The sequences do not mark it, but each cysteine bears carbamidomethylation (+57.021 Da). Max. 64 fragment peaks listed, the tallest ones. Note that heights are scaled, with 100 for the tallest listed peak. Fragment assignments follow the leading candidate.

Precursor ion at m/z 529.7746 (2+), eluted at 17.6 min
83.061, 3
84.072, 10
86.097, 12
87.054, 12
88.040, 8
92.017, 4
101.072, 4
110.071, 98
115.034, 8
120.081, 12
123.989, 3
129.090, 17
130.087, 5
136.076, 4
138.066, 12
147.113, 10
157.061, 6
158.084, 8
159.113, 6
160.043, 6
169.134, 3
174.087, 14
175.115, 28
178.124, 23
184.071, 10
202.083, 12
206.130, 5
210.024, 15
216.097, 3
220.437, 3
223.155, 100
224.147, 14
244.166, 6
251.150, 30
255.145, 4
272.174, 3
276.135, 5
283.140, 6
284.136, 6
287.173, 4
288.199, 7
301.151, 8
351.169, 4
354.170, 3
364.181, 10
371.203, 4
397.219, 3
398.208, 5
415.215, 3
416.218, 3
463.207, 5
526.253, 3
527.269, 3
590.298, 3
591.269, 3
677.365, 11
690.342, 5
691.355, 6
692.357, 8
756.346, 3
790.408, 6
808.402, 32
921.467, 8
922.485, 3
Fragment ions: 86.097 is imm L/I; 110.071 is imm H; 216.097 is internal-TN; 223.155 is a2; 251.150 is b2; 364.181 is b3-H2O; 371.203 is y3-NH3; 677.365 is y6; 808.402 is y7; 921.467 is y8
Interpretation: HIMSTTNVR - 90%
Calculated monoisotopic mass: 1057.5339 Da; Error: +0.7 ppm; Explained intensity: 45%; Cleavages seen: 3 of 8; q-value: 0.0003; Organism: Mus musculus; Observed mass: 1057.535 Da; Order taken from the database: S4-R9

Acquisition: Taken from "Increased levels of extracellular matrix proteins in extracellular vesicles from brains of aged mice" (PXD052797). Species sampled: Mus musculus. Sample conditions: strain: C57BL/6J; material: brain extracellular vesicles. Cleavage enzyme: trypsin. Spectrometer: Q Exactive HF.